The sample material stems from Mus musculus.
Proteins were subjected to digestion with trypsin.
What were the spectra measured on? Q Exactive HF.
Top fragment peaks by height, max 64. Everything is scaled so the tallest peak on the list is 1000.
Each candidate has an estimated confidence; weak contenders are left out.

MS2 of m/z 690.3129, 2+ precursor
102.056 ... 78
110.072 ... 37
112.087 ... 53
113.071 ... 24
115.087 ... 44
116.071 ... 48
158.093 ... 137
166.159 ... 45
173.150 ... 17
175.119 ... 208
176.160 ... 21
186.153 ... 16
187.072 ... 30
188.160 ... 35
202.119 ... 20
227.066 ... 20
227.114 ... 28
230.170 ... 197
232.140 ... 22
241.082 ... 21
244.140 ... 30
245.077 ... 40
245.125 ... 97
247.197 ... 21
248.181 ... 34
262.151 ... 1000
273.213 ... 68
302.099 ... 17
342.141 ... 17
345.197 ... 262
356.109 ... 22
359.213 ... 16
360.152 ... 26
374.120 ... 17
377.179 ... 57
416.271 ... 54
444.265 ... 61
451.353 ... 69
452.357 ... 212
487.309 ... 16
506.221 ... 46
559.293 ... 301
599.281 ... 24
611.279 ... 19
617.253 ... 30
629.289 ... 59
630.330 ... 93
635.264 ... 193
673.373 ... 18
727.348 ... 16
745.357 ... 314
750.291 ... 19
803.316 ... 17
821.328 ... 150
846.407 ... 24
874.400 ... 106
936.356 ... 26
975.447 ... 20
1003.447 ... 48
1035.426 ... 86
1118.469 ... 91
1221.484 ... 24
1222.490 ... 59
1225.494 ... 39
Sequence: [TMT6plex]-DVDADEEDSR 99%
Calculated monoisotopic mass: 1378.6051 Da
Error: +4.4 ppm
Explained intensity: 79%
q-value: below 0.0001
Protein: Eukaryotic translation initiation factor 2 subunit 2 (Eif2s2, Q99L45)
Species: Mus musculus
Order not shown by the fragments: none
Peak annotations: immonium E at 102.056; immonium R-NH3 at 112.087; y1-NH3 at 158.093; y1 at 175.119; internal-DA at 187.072; internal-DE-H2O at 227.066; tag ion at 230.170; y2-H2O at 244.140; internal-DE at 245.077; y2-NH3 at 245.125; y2 at 262.151; internal-DAD at 302.099; b1 at 345.197; internal-DEE-H2O at 356.109; y3-NH3 at 360.152; internal-DEE at 374.120; y3 at 377.179; a2 at 416.271; b2 at 444.265; y4 at 506.221; b3 at 559.293; y5-H2O at 617.253; b4 at 630.330; y5 at 635.264; b5-H2O at 727.348; b5 at 745.357; y6 at 750.291; y7-H2O at 803.316; y7 at 821.328; a6 at 846.407; b6 at 874.400; y8 at 936.356; a7 at 975.447; b7 at 1003.447; y9 at 1035.426; b8 at 1118.469